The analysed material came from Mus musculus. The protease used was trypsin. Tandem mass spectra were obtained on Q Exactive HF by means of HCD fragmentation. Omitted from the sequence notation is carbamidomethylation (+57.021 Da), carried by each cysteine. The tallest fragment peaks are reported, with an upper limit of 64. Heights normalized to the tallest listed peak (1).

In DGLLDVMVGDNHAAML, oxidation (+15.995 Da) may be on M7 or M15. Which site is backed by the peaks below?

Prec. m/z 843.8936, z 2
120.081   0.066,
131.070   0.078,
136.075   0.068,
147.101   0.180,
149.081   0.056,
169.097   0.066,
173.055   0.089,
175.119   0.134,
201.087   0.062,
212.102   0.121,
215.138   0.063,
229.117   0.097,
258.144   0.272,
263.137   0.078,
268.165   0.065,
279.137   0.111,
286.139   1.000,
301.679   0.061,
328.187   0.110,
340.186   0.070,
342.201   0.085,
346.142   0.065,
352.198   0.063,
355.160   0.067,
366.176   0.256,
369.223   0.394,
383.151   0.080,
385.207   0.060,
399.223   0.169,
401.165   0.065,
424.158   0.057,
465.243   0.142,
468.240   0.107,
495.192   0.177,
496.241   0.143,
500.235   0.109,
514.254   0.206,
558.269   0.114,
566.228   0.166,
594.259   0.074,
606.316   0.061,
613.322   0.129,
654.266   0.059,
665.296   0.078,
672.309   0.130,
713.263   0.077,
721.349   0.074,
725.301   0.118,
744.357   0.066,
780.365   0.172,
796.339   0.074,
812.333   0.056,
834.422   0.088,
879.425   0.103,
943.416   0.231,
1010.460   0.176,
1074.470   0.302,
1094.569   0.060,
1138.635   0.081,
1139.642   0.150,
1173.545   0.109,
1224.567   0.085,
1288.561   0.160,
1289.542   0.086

Modification site M15, peptide DGLLDVMVGDNHAAM[Oxidation]L. The ion evidence from y2 at 279.137, y5 at 558.269 and y6 at 672.309 matches a modified M15 and not a modification on M7.

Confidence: 99%
Fragment annotation: 173.06 is b2, 215.14 is y2-CH4SO, 258.14 is a3, 279.14 is y2, 286.14 is b3, 328.19 is int LDV, 342.20 is int LLD, 346.14 is int DVM, 399.22 is b4, 424.16 is int GDNH, 496.24 is b5-H2O, 514.25 is b5, 558.27 is y5, 613.32 is b6, 672.31 is y6, 744.36 is b7, 780.37 is y8-CH4SO, 879.43 is y9-CH4SO, 1074.47 is y10, 1173.55 is y11, 1224.57 is y12-CH4SO, 1288.56 is y12